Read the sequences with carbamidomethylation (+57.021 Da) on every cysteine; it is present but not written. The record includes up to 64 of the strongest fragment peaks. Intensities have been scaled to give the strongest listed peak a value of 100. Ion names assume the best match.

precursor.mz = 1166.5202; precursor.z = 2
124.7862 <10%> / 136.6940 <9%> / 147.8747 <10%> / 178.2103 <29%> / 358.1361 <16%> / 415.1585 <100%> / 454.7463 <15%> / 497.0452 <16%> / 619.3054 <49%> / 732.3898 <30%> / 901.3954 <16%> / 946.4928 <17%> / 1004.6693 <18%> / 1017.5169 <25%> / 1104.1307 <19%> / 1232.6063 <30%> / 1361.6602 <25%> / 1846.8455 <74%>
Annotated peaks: 358.1361 b3; 415.1585 b4; 619.3054 y6; 732.3898 y7; 946.4928 y9; 1017.5169 y10; 1232.6063 y12; 1361.6602 y13; 1846.8455 y17
Matches:
1. (ac)-SNNGAPDSWESQADVISEQGAK 90%
Monoisotopic mass: 2331.0251 Da
Matched intensity: 72%
Backbone bonds with an ion: 9 of 21
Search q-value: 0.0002
Measured neutral mass: 2331.026 Da
Residues the ladder does not order: S1-N3, P6-W9, S11-Q12, D14-V15, S17-K22

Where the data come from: Species in the dataset: Spodoptera frugiperda and Trichoplusia ni. Conditions of this sample: strain: High Five; material: cells; extract: tryptic peptides, high pH reversed-phase prefractionated; method: MaxQuant Andromeda peak list, HCD FTMS. The peptides come from proteins digested with trypsin. The software merged each recognised isotope cluster into one peak at charge 1.